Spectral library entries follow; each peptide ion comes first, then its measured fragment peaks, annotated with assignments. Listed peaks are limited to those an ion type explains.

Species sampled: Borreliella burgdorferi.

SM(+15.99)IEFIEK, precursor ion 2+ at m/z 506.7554
84.045 100 immonium E-H2O
84.081 389 immonium K-NH3
86.097 913 immonium L/I
102.055 142 immonium E
120.081 256 immonium F
129.103 726 y1-H2O
130.087 247 y1-NH3
147.113 386 y1
171.077 322 b2-CH4SO
235.075 647 b2
258.145 248 y2-H2O
276.156 258 y2
348.160 70 b3
389.240 177 y3
390.171 35 internal-M(+15.99)IE
390.203 356 internal-IEF
413.204 41 b4-CH4SO
474.757 482 p-CH4SO++
477.202 62 b4
503.288 51 internal-IEFI
519.247 52 internal-EFIE
536.310 330 y4
560.273 59 b5-CH4SO
624.271 40 b5
647.342 77 y5-H2O
665.352 448 y5
778.436 999 y6
How sure: 99%

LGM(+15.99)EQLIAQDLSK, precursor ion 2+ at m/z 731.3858
129.102 103 y1-H2O
130.086 50 y1-NH3
147.113 118 y1
171.113 90 b2
200.103 40 internal-AQ
205.064 163 internal-GM(+15.99)
216.134 58 y2-H2O
227.176 33 internal-LI
234.145 287 y2
240.098 32 internal-EQ-H2O
242.150 28 internal-QL
244.093 60 internal-QD
249.091 39 internal-M(+15.99)E-CO
254.150 81 b3-CH4SO
258.109 63 internal-EQ
259.075 33 internal-M(+15.99)E-H2O
277.086 105 internal-M(+15.99)E
315.130 180 internal-AQD
318.149 210 b3
334.107 162 internal-GM(+15.99)E
347.229 186 y3
353.182 91 internal-EQL-H2O
355.234 31 internal-QLI
357.178 32 internal-QDL
371.193 62 internal-EQL
383.194 57 b4-CH4SO
387.135 27 internal-M(+15.99)EQ-H2O
405.145 118 internal-M(+15.99)EQ
419.196 48 a4
428.215 129 internal-IAQD
429.181 31 b4-H2O
447.192 133 b4
462.167 67 internal-GM(+15.99)EQ
462.257 245 y4
511.252 134 b5-CH4SO
518.229 33 internal-M(+15.99)EQL
547.255 35 a5
557.240 60 b5-H2O
558.224 53 b5-NH3
572.305 42 y5-H2O
573.290 91 y5-NH3
575.251 156 b5
590.316 209 y5
624.336 100 b6-CH4SO
644.326 36 y6-NH3
660.338 33 a6
661.353 999 y6
670.323 39 b6-H2O
671.310 41 b6-NH3
688.335 123 b6
699.386 75 p-CH4SO++
737.421 42 b7-CH4SO
756.424 26 y7-H2O
774.436 768 y7
801.420 39 b7
887.521 670 y8
997.571 54 y9-H2O
998.553 225 y9-NH3
1015.579 290 y9
1126.609 71 y10-H2O
1144.622 330 y10
1284.680 61 y12-CH4SO
1348.679 50 y12
How sure: 99%